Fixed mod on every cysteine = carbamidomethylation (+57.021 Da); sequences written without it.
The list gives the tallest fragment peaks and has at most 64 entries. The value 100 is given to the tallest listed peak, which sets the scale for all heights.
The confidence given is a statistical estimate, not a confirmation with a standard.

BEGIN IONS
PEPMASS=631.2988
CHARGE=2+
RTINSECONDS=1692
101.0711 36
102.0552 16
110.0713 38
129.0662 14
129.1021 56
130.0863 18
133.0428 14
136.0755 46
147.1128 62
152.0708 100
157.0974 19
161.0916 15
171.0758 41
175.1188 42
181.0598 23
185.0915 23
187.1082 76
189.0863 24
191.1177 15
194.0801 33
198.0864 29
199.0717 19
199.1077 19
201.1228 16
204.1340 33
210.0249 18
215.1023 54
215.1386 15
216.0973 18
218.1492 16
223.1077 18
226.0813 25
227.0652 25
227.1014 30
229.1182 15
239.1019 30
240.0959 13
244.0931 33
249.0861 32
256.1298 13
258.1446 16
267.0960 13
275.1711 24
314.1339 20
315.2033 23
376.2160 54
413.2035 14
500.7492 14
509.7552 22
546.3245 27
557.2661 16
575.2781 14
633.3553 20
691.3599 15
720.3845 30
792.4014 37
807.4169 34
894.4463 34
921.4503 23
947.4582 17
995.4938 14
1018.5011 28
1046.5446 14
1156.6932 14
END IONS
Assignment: QDPETNLSTEK
Estimated probability: 0.99
Calculated mass: 1260.5834 Da; Precursor mass error: -0.3 ppm; Share of listed intensity explained: 26%; Bond coverage: 5 of 10; From protein: Kinesin-like protein KIF1B (Kif1b, Q60575); Residues: 230-240; Organism: Mus musculus; Order taken from the database: Q1-D2, N6-E10
Annotation:
ion	m/z
a(1)	101.0711
immonium E	102.0552
y(1)-H2O	129.1021
y(1)-NH3	130.0863
y(1)	147.1128
a(2)	216.0973
b(2)-H2O	226.0813
b(2)-NH3	227.0652
b(2)	244.0931
y(2)-H2O	258.1446
y(9)-H2O++	500.7492
y(9)++	509.7552
y(6)	691.3599
y(7)	792.4014
y(8)	921.4503
y(9)	1018.5011

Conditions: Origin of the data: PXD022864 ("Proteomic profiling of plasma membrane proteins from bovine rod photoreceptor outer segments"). The study's record names Bos taurus and Mus musculus. Conditions of this sample: material: retina serial section; section number: 3. Protease used: trypsin. The mass spectrometer used was Q Exactive HF, with HCD as the fragmentation method.